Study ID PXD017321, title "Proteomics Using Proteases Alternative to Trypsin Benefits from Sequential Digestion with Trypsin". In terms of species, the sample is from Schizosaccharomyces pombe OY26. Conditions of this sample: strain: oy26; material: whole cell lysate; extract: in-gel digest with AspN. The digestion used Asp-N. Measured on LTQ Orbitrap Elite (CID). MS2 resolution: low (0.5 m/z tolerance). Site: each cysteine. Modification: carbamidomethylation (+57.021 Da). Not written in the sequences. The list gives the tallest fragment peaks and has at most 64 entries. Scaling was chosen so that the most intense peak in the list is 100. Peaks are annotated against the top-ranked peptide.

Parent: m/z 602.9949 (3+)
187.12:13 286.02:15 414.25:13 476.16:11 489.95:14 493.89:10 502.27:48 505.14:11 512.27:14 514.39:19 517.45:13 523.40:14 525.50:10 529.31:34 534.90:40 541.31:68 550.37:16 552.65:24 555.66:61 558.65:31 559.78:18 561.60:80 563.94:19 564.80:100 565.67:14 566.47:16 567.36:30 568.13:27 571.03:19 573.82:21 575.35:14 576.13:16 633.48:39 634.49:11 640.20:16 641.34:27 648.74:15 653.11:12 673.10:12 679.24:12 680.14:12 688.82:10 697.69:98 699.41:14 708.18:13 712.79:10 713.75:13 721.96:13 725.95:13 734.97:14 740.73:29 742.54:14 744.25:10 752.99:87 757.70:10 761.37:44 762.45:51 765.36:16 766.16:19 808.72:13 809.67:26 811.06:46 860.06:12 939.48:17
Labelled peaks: 564.80 y16^3, 697.69 y13^2, 541.31 y15^3, 811.06 y15^2, 761.37 y14^2, 633.48 y12^2, 641.34 b6, 939.48 y9, 640.20 y6, 765.36 b14^2, 648.74 b12^2, 286.02 b3, 512.27 y5, 187.12 b2, 721.96 b13^2, 414.25 b4
Putative IDs:
  DAVQKVVKGNQKFSSTA: 99%
Modified residues: none | Molecular formula: C78H131N23O26 | Theoretical neutral mass: 1805.9636 Da | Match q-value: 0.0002 | Protein: 26S proteasome regulatory subunit 7 homolog (rpt1, O42931) | Neutral mass: 1805.963 Da